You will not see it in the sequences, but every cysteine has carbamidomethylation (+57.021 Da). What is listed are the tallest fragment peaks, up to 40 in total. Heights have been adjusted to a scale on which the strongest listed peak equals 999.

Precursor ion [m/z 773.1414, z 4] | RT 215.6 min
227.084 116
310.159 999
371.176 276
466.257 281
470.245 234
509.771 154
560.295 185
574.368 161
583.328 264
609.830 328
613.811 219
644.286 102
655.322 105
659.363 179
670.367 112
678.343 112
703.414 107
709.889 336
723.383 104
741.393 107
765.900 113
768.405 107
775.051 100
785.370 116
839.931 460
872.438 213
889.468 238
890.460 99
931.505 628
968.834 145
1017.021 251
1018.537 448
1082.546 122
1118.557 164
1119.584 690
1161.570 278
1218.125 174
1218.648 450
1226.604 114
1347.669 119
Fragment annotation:
* 574.37 = y5
* 703.41 = y6
* 931.51 = y8
* 466.26 = y8 2+
* 1018.54 = y9
* 509.77 = y9 2+
* 1119.58 = y10
* 560.30 = y10 2+
* 1218.65 = y11
* 609.83 = y11 2+
* 659.36 = y12 2+
* 709.89 = y13 2+
* 839.93 = y15 2+
* 1017.02 = y16 2+
* 678.34 = y16 3+
* 1082.55 = y17 2+
* 1161.57 = y19 2+
* 1218.13 = y20 2+
* 1347.67 = y22 2+
* 968.83 = y24 3+
* 655.32 = b6
* 768.41 = b7
* 765.90 = y14-NH3 2+
* 371.18 = internal PLC
* 470.25 = internal PLCV
* 583.33 = internal PLCVL
* 644.29 = internal SAMK(+226.08)
Best hit: GQPLCVLSAMK(+226.08)METVVTSPMEGTIRK
Match confidence: 90%
Next best: n/a
Modified residues: biotinylation on K11
Monoisotopic mass: 3088.5252 Da
Mass error: +3.7 ppm
Intensity explained: 72%
Bonds covered: 15 of 25
Precursor neutral mass: 3088.536 Da
Residues whose order the peaks leave open: G1-Q2, P3-L4, C5-V6, S8-A9, M12-E13, P19-M20, G22-K26

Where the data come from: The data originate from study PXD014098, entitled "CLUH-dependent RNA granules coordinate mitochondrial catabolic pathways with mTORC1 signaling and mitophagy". Sample: Mus musculus. The sample: material: primary hepatocytes; genotype: liver-specific Cluh knockout. The enzyme used for digestion was trypsin. For these measurements the instrument was Q Exactive and fragmentation was done by HCD.